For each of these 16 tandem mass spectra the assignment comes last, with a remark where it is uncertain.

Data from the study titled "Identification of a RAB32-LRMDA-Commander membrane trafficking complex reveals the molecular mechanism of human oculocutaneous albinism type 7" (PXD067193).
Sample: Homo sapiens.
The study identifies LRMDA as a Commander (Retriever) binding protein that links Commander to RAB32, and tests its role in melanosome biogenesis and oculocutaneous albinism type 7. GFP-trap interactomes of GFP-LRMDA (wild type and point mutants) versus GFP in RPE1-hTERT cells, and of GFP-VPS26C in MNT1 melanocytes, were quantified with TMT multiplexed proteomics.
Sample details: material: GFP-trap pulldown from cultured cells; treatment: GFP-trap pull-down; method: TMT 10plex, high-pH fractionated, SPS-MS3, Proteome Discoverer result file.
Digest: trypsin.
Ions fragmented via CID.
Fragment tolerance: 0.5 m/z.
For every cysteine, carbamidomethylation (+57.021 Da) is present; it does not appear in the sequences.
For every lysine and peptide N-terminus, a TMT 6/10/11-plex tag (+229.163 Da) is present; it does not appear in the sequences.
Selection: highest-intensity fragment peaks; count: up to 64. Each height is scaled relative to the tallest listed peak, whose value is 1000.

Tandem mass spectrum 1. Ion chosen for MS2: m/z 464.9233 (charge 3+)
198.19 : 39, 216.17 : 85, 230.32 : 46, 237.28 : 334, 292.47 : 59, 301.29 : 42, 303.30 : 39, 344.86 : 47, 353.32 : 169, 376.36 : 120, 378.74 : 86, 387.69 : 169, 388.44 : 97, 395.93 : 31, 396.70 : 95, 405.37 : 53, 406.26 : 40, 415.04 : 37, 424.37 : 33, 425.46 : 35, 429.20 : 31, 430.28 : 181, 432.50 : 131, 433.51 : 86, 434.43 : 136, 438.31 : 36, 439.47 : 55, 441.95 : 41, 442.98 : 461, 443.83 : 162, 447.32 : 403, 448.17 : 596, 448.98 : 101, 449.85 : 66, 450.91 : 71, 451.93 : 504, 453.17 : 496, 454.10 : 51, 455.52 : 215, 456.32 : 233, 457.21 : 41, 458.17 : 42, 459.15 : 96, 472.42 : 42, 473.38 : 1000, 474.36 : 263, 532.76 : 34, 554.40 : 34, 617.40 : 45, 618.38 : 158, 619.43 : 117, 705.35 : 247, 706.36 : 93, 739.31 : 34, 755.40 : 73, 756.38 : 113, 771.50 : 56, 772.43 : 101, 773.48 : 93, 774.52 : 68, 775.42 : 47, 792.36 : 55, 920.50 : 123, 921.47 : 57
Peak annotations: 473.38 y2 | 451.93 b6-H2O 2+ | 237.28 y2 2+ | 474.36 y2 M+1 | 705.35 b4 | 456.32 y2-NH3 | 353.32 b4 2+ | 618.38 b3 | 920.50 b6 | 376.36 y1 | 459.15 p-H2O 3+ | 396.70 b5 2+ | 706.36 b4 M+1 | 921.47 b6 M+1 | 792.36 b5 | 301.29 y3 2+ | 457.21 y2-NH3 M+1
Best candidate: EQMSSQPK
Confidence: high

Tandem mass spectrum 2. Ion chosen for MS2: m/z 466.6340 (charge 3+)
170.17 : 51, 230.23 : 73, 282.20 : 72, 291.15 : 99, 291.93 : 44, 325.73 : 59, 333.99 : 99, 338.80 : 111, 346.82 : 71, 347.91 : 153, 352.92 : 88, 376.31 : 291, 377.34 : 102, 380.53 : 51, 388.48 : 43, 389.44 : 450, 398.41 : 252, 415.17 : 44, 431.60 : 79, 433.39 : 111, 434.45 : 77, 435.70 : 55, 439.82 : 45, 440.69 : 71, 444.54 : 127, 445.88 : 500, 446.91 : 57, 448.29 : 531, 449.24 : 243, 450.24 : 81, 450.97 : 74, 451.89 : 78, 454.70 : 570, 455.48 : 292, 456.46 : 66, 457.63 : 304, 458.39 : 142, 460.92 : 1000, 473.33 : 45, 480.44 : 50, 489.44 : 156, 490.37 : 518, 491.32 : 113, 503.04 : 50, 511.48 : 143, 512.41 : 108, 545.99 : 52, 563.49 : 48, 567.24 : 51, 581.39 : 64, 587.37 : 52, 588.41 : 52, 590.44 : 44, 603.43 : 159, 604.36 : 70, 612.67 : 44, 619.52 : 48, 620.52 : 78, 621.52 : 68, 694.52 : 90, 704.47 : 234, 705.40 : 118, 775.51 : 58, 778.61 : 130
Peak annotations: 460.92 p-H2O 3+ | 454.70 b6 2+ | 490.37 y2 | 445.88 b6-H2O 2+ | 389.44 b5-H2O 2+ | 376.31 y1 | 398.41 b5 2+ | 704.47 y4 | 603.43 y3 | 347.91 b4 2+ | 705.40 y4 M+1 | 491.32 y2 M+1 | 338.80 b4-H2O 2+ | 377.34 y1 M+1 | 291.15 b3 2+ | 694.52 b4 | 352.92 y4 2+ or y7 3+ | 604.36 y3 M+1 | 581.39 b3 | 480.44 b2 | 473.33 y2-NH3
Best candidate: LHTLTLNK
Confidence: high

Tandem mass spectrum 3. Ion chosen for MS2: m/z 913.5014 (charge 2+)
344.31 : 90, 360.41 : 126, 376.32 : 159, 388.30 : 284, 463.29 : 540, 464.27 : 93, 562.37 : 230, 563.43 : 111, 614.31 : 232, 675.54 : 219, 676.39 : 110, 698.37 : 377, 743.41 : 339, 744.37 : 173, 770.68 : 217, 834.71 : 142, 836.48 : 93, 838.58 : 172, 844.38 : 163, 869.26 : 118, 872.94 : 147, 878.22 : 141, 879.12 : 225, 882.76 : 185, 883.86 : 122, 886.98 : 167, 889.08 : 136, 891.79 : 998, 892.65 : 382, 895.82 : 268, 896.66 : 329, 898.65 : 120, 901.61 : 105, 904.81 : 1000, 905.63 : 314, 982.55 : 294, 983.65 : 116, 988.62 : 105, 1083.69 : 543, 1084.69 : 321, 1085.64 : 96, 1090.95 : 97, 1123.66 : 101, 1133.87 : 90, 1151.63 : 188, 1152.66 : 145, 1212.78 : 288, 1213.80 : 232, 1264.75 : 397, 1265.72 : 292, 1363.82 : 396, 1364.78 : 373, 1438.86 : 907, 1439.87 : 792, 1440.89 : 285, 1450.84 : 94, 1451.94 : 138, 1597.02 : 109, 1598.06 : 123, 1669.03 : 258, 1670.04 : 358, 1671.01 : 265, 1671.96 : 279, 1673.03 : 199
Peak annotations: 904.81 p-H2O 2+ | 1438.86 y11 | 1439.87 y11 M+1 | 1083.69 y8 | 463.29 y2 | 1264.75 b10 | 1363.82 b11 | 1364.78 b11 M+1 | 743.41 b5 | 1084.69 y8 M+1 | 982.55 y7 | 1265.72 b10 M+1 | 1212.78 y9 | 388.30 b2 | 1213.80 y9 M+1 | 614.31 b4 | 562.37 y3 | 675.54 y4 | 770.68 y12 2+ | 1151.63 b9 | 744.37 b5 M+1 | 838.58 y5 | 844.38 b6 | 376.32 y1 | 1152.66 b9 M+1 | 360.41 a2 | 983.65 y7 M+1 | 563.43 y3 M+1 | 676.39 y4 M+1 | 901.61 b7 | 988.62 b8 | 1450.84 b12 | 464.27 y2 M+1
Best candidate: GTPEETGSYLVSK
Confidence: high

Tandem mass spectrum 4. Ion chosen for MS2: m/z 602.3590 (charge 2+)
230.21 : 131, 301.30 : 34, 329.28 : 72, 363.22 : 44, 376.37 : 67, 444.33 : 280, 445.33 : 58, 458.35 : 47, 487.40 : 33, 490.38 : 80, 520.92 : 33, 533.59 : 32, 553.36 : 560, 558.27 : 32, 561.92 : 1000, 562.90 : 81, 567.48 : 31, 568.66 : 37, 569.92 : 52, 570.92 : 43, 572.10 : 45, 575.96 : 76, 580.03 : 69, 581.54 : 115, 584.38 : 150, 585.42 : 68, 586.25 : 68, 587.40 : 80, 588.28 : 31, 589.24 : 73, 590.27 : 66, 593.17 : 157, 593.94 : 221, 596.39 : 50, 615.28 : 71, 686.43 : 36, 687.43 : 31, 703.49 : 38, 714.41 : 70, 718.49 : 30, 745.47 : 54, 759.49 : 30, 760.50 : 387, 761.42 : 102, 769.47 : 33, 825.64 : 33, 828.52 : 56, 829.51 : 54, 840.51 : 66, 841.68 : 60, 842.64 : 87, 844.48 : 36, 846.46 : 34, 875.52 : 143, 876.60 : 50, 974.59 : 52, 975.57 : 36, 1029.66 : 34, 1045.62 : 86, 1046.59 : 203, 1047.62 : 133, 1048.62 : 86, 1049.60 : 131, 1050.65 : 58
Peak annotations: 760.50 y5 | 444.33 b2 | 593.17 p-H2O 2+ | 875.52 y6 | 761.42 y5 M+1 | 587.40 a4 | 490.38 y2 | 329.28 b1 | 615.28 b4 | 714.41 b5 | 376.37 y1 | 445.33 b2 M+1 | 828.52 b6 | 876.60 y6 M+1 | 703.49 y4 | 301.30 a1
Best candidate: VDGNVNK
Confidence: high

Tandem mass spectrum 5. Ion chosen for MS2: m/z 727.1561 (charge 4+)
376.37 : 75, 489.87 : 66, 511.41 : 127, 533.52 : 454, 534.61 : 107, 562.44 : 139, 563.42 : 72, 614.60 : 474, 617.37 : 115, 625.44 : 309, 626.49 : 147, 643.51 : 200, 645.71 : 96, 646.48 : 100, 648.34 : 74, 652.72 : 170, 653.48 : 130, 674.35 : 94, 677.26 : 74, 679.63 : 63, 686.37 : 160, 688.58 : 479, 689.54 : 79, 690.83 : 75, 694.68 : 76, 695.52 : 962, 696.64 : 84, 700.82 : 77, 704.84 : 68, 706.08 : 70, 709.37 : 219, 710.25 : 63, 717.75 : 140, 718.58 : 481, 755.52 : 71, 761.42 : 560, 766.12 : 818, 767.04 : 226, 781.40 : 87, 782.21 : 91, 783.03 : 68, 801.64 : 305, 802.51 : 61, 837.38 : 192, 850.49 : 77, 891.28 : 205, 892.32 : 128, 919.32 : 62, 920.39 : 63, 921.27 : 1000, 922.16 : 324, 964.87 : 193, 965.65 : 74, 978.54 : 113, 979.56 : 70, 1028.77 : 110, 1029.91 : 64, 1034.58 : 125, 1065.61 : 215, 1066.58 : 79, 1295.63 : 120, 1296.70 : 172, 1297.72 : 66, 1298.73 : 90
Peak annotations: 921.27 y15 2+ | 766.12 y11 2+ | 761.42 y19 3+ | 688.58 b12 2+ | 614.60 y15 3+ | 533.52 b8 2+ | 625.44 b4 | 801.64 y12 2+ | 1065.61 b8 | 643.51 y16 3+ | 964.87 y16 2+ | 652.72 b11 2+ | 686.37 y17 3+ | 626.49 b4 M+1 | 717.75 y10 2+ | 617.37 y4 | 978.54 b7 | 1028.77 y17 2+ | 1066.58 b8 M+1 | 850.49 b6 | 376.37 y1 | 979.56 b7 M+1
Best candidate: APVQPQQSPAAAPGGTDEKPSGK
Confidence: high

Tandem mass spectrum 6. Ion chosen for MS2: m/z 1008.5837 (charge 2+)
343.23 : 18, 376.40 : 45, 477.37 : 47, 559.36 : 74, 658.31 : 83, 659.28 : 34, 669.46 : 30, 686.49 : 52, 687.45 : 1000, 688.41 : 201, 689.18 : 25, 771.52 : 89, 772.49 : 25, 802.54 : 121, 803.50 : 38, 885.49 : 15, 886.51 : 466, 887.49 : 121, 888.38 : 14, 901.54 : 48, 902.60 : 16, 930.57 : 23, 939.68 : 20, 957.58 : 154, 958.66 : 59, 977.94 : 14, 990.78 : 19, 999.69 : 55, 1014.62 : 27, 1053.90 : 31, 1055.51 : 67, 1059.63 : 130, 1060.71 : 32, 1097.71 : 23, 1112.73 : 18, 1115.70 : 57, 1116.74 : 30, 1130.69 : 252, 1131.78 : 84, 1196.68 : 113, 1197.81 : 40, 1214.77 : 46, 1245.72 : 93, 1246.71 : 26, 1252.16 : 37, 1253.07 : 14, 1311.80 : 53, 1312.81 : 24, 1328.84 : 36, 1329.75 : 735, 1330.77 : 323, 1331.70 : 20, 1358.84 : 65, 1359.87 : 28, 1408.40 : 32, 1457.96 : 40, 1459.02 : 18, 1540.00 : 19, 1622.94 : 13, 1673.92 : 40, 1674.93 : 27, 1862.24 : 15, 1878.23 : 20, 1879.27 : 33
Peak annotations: 687.45 y4 | 1329.75 b11 | 886.51 b6 | 1330.77 b11 M+1 | 1130.69 y9 | 688.41 y4 M+1 | 957.58 b7 | 1059.63 y8 | 887.49 b6 M+1 | 802.54 y5 | 1196.68 b10-H2O | 1245.72 y10 | 771.52 b5 | 1131.78 y9 M+1 | 658.31 b4 | 559.36 b3 | 1358.84 y11 | 958.66 b7 M+1 | 1115.70 b9 | 999.69 p-H2O 2+ | 1311.80 b11-H2O | 901.54 y6 | 477.37 y2 | 1214.77 b10 | 376.40 y1 | 1457.96 y12 | 1673.92 y14 | 1197.81 b10-H2O M+1 | 803.50 y5 M+1 | 659.28 b4 M+1 | 1060.71 y8 M+1 | 1116.74 b9 M+1 | 669.46 y4-H2O | 1359.87 y11 M+1 | 1674.93 y14 M+1 | 1014.62 b8 | 1246.71 y10 M+1 | 772.49 b5 M+1 | 1312.81 b11-H2O M+1 | 1097.71 b9-H2O | 1459.02 y12 M+1 | 343.23 b1 | 1112.73 y9-H2O | 902.60 y6 M+1 | 1622.94 b14-H2O
Best candidate: ISEVLDAGTVDPLTK
Confidence: high

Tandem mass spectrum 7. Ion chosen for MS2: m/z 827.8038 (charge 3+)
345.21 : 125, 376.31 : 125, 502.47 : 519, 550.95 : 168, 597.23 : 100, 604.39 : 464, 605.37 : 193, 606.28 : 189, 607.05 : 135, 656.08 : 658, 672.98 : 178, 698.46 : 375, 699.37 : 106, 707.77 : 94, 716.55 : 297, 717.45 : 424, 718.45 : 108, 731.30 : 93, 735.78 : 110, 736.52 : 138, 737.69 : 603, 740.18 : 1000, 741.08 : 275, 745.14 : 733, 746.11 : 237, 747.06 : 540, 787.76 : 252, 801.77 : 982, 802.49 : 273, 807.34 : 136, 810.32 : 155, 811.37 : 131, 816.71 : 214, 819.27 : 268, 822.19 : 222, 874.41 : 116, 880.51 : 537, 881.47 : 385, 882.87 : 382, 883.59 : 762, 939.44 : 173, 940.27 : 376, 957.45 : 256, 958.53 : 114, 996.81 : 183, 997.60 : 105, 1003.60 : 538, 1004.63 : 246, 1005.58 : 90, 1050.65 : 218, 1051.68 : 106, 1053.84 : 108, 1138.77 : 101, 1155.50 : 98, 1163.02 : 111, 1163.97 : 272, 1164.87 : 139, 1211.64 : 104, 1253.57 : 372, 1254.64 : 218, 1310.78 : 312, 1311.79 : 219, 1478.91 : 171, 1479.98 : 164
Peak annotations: 740.18 y11 2+ | 801.77 b11 2+ | 883.59 y14 2+ | 745.14 b10 2+ | 1003.60 b5 | 880.51 y5 | 502.47 b5 2+ | 604.39 y3 | 717.45 y4 | 881.47 y5 M+1 | 882.87 b12 2+ | 698.46 b2-H2O | 716.55 b2 or b9 2+ | 1004.63 b5 M+1 | 822.19 p-H2O 3+ | 1050.65 y7 | 605.37 y3 M+1 | 996.81 b14 2+ | 672.98 b8 2+ | 939.44 b13 2+ | 1478.91 y11 | 550.95 b6 2+ | 1479.98 y11 M+1 | 376.31 y1 | 1053.84 b15 2+ or y15-NH3 2+ | 718.45 y4 M+1 | 699.37 b2-H2O M+1 | 1051.68 y7 M+1
Best candidate: EKGTEPPFSGIYLNNK
Confidence: high

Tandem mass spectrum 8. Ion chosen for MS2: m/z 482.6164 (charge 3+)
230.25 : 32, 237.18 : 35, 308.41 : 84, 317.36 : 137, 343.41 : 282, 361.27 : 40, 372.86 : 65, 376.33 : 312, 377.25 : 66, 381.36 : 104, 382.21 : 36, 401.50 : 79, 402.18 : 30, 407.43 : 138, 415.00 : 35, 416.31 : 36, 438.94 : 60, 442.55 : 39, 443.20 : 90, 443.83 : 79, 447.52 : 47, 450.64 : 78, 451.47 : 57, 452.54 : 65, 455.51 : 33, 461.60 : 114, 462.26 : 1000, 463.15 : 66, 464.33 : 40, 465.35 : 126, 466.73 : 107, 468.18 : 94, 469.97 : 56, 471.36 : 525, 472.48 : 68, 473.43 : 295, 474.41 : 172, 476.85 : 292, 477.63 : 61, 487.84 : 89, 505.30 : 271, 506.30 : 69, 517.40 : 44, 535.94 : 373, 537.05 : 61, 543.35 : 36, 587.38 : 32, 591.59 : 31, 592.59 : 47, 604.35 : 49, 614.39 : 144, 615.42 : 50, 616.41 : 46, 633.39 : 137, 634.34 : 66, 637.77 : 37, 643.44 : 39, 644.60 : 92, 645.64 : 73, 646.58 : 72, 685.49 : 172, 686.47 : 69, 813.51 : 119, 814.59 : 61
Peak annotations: 462.26 b7-H2O 2+ | 471.36 b7 2+ | 535.94 b8 2+ | 376.33 y1 | 476.85 p-H2O 3+ | 343.41 b5 2+ | 505.30 y2 | 685.49 b5 | 614.39 b4 | 407.43 b6 2+ | 633.39 y3 | 317.36 y3 2+ | 813.51 b6 | 381.36 y4 2+ | 506.30 y2 M+1 | 686.47 b5 M+1 | 377.25 y1 M+1 | 634.34 y3 M+1 | 814.59 b6 M+1 | 543.35 b3
Best candidate: ALEAAQQEK
Confidence: high

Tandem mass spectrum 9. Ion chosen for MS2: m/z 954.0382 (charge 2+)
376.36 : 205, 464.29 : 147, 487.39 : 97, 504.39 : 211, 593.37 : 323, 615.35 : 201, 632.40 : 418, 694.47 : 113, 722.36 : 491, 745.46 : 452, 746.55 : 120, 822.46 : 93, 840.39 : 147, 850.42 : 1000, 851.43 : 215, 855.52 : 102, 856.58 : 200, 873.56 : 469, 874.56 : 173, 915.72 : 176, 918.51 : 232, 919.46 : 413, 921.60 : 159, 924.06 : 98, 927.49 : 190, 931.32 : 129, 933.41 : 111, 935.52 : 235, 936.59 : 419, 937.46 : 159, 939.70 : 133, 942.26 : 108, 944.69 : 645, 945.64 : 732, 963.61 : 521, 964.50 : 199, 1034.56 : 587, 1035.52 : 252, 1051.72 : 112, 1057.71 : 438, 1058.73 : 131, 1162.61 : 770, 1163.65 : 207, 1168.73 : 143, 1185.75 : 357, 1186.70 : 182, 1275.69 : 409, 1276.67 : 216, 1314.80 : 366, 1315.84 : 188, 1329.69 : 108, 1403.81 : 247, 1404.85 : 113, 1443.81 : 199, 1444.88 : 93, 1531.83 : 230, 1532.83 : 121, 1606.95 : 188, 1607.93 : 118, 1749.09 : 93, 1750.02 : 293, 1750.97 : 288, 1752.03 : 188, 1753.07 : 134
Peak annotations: 850.42 b5 | 1162.61 b8 | 944.69 y6 | 1034.56 b7 | 963.61 b6 | 722.36 b4 | 873.56 y5 | 745.46 y4 | 1057.71 y7 | 632.40 y3 | 1275.69 b9 | 1314.80 y9 | 1185.75 y8 | 593.37 b3 | 1035.52 b7 M+1 | 1403.81 b10 | 935.52 a6 | 1531.83 b11 | 1276.67 b9 M+1 | 851.43 b5 M+1 | 504.39 y2 | 1163.65 b8 M+1 | 376.36 y1 | 615.35 y3-NH3 | 856.58 y5-NH3 | 964.50 b6 M+1 | 1443.81 y10 | 1315.84 y9 M+1 | 1606.95 y11 | 1186.70 y8 M+1 | 874.56 y5 M+1 | 464.29 b2 | 1168.73 y8-NH3 | 1058.73 y7 M+1 | 1532.83 b11 M+1 | 746.55 y4 M+1 | 1607.93 y11 M+1 | 694.47 a4 | 1404.85 b10 M+1 | 855.52 y5-H2O | 487.39 y2-NH3 | 822.46 a5 | 1444.88 y10 M+1
Best candidate: AYEEQLAQLQQK
Confidence: high

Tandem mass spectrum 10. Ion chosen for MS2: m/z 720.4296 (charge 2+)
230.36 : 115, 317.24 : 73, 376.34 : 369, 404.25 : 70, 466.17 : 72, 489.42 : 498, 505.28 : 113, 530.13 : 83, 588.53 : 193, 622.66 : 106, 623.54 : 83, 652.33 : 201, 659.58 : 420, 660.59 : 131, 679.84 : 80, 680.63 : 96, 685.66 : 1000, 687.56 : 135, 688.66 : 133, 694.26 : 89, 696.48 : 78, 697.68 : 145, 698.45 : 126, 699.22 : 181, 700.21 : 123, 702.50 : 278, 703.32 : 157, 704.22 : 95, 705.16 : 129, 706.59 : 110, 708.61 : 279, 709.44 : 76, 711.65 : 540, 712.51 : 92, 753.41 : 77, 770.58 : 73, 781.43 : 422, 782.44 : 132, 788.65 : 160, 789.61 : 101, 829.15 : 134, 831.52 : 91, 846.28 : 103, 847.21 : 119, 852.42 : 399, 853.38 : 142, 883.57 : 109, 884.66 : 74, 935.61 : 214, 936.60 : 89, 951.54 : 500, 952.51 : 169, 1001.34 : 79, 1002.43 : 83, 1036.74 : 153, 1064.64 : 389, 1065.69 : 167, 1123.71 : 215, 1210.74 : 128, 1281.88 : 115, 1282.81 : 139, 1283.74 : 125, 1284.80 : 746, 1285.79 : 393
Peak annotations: 711.65 p-H2O 2+ | 951.54 b7 | 489.42 y2 | 781.43 b5 | 659.58 y4 | 852.42 b6 | 1064.64 b8 | 376.34 y1 or a2 | 1123.71 y8 | 935.61 y6 | 652.33 b4 | 588.53 y3 | 952.51 b7 M+1 | 1065.69 b8 M+1 | 788.65 y5 | 1036.74 y7 | 853.38 b6 M+1 | 782.44 b5 M+1 | 660.59 y4 M+1 | 505.28 b3 | 789.61 y5 M+1 | 936.60 y6 M+1 | 753.41 a5 | 770.58 y5-H2O | 317.24 b1 | 404.25 b2
Best candidate: SSTFEAVLK
Confidence: high

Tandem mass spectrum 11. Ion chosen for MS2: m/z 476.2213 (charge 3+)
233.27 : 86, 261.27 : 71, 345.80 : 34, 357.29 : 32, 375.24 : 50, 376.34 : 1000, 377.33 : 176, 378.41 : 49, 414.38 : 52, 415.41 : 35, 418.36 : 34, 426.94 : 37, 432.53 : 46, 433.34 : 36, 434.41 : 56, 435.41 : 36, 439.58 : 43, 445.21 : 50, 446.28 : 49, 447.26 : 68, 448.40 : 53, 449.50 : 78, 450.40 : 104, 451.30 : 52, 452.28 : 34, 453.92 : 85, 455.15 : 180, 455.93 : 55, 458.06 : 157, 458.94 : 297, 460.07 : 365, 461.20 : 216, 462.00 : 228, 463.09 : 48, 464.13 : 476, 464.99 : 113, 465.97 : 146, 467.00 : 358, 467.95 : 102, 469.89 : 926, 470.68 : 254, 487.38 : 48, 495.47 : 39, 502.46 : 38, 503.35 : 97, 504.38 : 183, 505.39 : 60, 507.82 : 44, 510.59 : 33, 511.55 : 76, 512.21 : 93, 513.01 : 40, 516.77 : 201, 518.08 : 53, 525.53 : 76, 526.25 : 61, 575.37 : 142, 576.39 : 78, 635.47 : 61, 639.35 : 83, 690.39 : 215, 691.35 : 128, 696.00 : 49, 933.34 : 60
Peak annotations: nothing assigned
Best candidate: no peptide assigned

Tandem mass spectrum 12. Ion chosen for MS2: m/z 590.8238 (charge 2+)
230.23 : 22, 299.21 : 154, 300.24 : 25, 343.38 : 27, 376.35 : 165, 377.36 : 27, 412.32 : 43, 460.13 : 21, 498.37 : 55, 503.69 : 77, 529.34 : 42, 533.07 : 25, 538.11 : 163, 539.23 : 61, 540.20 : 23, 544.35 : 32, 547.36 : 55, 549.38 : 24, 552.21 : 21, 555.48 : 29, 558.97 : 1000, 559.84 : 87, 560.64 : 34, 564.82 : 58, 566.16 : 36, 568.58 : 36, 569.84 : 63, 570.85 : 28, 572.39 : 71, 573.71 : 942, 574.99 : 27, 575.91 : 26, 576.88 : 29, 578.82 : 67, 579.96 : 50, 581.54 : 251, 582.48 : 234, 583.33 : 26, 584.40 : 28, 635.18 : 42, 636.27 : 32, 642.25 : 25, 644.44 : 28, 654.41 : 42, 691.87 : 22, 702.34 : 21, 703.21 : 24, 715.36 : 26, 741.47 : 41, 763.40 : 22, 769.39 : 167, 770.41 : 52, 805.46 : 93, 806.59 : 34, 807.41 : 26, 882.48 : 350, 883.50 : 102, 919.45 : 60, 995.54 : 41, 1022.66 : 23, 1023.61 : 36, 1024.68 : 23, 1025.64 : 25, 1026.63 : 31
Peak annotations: nothing assigned
Best candidate: not identified

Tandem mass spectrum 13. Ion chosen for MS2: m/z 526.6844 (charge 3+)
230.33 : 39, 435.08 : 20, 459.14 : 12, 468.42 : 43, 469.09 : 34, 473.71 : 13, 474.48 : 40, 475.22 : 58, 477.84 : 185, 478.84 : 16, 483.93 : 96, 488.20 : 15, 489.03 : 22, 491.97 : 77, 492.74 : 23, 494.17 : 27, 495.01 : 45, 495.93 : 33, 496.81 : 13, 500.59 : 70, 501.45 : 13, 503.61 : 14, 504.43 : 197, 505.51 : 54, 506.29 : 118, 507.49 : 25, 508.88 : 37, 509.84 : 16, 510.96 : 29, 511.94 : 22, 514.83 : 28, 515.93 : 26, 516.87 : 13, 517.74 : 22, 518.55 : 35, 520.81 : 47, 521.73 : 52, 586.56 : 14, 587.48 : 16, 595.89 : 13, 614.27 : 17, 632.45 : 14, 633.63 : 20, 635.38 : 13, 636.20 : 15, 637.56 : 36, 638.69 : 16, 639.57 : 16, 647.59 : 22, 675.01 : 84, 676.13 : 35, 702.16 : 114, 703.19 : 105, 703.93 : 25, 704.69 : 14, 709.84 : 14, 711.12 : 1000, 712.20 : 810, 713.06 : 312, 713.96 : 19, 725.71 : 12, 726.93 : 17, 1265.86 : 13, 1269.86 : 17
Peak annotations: nothing assigned
Best candidate: unassigned

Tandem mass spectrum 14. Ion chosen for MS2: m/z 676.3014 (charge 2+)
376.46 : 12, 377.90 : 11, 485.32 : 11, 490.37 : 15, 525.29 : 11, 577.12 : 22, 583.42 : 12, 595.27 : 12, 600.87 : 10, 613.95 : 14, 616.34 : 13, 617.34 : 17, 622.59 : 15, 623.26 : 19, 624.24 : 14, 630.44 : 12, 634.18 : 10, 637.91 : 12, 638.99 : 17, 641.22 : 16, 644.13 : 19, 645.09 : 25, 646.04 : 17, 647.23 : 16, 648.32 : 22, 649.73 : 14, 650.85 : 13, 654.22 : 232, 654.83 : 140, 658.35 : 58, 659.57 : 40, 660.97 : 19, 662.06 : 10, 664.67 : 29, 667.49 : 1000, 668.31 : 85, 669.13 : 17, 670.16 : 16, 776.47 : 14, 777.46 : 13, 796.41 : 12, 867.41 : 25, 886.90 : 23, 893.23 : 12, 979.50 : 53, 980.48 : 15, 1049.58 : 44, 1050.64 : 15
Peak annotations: nothing assigned
Best candidate: unknown

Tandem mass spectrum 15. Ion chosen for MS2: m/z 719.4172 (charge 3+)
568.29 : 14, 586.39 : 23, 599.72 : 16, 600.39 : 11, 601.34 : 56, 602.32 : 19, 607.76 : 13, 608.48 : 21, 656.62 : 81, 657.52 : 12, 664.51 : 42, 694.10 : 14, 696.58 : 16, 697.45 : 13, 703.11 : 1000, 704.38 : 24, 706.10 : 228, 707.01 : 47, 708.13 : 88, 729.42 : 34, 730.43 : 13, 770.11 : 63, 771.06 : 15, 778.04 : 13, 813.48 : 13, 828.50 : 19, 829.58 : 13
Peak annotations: 664.51 b9 2+ | 586.39 b3
Best candidate: AREALRQCLPDQLK
Confidence: medium

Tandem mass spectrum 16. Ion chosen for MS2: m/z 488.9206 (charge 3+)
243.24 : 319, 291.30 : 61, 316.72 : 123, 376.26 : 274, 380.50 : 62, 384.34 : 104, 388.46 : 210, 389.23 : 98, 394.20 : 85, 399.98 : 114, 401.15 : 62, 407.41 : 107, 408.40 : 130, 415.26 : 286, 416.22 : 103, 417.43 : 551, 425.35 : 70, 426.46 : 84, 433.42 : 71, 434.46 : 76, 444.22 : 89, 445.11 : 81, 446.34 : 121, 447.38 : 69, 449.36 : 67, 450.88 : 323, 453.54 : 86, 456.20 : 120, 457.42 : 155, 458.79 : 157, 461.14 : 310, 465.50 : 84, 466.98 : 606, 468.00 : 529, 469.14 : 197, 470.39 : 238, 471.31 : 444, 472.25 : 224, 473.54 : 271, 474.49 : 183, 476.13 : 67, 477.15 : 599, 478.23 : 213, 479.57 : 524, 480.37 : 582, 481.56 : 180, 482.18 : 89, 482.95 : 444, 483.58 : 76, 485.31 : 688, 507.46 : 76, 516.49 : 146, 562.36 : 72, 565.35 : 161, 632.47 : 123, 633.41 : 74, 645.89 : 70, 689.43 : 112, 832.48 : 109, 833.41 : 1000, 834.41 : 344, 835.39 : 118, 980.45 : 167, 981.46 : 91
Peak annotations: nothing assigned
Best candidate: unassigned